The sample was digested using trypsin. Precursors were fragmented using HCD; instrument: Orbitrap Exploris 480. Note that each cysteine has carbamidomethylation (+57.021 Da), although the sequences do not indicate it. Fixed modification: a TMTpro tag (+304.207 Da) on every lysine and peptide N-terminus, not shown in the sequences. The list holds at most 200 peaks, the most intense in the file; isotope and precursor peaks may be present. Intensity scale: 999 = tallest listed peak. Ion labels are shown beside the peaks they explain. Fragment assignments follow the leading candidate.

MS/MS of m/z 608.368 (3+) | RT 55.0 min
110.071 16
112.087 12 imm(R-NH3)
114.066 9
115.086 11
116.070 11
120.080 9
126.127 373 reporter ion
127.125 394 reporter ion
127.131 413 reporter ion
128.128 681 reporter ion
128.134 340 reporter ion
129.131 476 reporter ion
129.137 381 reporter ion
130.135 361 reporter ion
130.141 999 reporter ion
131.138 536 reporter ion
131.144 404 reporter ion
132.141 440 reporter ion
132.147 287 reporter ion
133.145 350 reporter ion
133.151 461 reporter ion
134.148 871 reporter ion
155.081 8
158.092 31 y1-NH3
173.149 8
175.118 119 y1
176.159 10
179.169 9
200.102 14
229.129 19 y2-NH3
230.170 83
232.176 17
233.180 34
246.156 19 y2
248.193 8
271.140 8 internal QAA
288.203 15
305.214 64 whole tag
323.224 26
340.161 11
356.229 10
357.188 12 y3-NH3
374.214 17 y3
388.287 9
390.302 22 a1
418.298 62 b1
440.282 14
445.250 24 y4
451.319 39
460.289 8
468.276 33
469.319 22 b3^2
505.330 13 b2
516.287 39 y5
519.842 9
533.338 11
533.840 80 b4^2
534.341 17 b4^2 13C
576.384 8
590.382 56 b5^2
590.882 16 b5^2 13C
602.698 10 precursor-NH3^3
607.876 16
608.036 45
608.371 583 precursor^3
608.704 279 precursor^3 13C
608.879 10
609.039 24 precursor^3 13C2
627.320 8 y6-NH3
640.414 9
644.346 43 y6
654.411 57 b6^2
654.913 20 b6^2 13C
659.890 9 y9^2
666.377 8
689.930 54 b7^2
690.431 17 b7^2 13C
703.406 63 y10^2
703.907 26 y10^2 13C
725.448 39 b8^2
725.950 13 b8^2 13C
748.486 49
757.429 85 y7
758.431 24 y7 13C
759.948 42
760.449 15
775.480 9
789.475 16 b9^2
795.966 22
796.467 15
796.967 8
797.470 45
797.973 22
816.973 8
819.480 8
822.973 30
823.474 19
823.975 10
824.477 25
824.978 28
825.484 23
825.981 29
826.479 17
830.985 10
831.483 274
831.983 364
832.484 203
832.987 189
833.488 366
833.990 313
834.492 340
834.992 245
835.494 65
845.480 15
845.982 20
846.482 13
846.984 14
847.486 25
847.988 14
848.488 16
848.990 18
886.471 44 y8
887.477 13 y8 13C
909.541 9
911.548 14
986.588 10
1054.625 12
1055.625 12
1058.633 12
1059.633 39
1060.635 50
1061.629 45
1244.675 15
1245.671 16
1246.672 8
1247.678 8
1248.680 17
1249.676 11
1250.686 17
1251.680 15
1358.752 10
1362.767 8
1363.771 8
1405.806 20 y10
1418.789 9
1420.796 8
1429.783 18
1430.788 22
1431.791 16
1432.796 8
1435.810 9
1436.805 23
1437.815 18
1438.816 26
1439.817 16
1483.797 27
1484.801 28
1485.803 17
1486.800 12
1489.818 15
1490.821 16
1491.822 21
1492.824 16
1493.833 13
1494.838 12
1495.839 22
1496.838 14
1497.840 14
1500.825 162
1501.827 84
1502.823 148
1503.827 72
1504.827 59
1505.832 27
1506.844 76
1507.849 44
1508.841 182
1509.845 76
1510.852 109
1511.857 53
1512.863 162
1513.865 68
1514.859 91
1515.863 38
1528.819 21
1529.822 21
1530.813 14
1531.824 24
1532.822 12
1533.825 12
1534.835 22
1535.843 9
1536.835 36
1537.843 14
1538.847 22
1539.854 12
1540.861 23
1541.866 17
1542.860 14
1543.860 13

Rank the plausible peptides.
1. LSKELQAAQAR (99%)